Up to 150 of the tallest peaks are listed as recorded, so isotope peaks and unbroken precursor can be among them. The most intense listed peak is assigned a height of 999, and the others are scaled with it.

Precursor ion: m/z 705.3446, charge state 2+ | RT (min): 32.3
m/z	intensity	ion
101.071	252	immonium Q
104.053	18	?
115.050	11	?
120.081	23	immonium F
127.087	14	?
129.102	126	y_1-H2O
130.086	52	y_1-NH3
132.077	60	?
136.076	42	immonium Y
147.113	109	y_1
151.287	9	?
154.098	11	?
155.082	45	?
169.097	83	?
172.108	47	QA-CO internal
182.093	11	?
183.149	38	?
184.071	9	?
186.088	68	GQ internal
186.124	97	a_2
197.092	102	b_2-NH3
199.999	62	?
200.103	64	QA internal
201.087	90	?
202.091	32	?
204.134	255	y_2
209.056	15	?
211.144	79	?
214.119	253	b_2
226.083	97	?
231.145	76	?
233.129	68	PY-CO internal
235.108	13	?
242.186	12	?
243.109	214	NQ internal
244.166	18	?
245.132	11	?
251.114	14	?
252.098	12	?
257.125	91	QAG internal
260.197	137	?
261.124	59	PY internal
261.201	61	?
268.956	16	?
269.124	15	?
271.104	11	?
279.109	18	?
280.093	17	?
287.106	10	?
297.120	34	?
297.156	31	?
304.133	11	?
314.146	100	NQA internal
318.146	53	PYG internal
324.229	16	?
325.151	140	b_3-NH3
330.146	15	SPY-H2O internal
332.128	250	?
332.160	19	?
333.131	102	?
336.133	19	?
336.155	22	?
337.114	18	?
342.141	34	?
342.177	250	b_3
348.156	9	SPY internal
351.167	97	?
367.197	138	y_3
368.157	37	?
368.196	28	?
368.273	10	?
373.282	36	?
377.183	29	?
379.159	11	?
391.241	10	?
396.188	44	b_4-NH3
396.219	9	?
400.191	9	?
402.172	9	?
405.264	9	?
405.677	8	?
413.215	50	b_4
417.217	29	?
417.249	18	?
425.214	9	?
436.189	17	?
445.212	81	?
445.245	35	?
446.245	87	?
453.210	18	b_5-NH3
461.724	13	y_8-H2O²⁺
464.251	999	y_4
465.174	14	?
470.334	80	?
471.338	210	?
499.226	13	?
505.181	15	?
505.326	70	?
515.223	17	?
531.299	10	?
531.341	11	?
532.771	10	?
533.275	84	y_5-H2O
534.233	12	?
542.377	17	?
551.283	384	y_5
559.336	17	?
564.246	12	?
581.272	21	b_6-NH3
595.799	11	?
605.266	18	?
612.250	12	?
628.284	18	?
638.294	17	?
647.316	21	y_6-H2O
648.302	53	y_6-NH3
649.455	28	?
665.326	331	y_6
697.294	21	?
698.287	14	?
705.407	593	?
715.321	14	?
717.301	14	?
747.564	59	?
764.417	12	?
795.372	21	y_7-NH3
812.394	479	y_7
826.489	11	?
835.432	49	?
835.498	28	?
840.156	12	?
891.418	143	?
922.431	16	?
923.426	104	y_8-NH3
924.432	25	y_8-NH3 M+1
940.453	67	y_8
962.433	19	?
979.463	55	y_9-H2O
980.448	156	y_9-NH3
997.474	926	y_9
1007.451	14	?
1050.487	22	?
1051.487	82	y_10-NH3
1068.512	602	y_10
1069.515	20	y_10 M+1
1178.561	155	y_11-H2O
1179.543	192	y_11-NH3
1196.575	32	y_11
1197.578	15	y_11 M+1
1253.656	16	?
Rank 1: VNQAGQFNSPYGK (99%)
Calculated monoisotopic mass: 1408.6735 Da
Precursor error: +0.8 ppm
Matched intensity: 66%
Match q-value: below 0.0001
Residues the ladder does not order: V1-N2

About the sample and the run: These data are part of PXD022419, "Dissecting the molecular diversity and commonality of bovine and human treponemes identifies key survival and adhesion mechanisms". Sample details: organism: Treponema phagedenis; material: cell pellet. Digestion of the proteins employed trypsin. MS instrument: Q Exactive.